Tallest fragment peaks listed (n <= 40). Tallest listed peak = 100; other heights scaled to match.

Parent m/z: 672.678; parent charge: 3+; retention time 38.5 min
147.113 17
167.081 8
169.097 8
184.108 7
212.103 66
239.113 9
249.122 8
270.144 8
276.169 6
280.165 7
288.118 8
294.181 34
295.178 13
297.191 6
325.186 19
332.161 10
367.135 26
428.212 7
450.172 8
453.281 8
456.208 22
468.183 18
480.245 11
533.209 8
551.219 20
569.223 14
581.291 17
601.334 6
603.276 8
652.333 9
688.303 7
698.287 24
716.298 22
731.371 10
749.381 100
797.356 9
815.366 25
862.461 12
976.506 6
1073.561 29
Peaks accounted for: y1 at 147.113 | PA internal at 169.097 | PN-CO internal at 184.108 | PN internal at 212.103 | HT internal at 239.113 | TF internal at 249.122 | PAT internal at 270.144 | y2-H2O at 276.169 | TGE internal at 288.118 | y2 at 294.181 | PNI internal at 325.186 | b3 at 367.135 | b4-H2O at 450.172 | KPNI internal at 453.281 | PATGE internal at 456.208 | b4 at 468.183 | y4 at 480.245 | b5-H2O at 551.219 | y5 at 581.291 | y11++ at 601.334 | PATGEF internal at 603.276 | y6 at 652.333 | a6 at 688.303 | b6-H2O at 698.287 | b6 at 716.298 | y7-H2O at 731.371 | y7 at 749.381 | b7-H2O at 797.356 | b7 at 815.366 | y8 at 862.461 | y9 at 976.506 | y10 at 1073.561
Potential peptides:
- (cam)-GDHTTFVKPNIPATGEFK	moderate, 75%
Precursor neutral mass: 2015.012 Da

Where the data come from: The sample was taken from Escherichia coli. The digestion used trypsin. Acquisition: HCD on Q Exactive.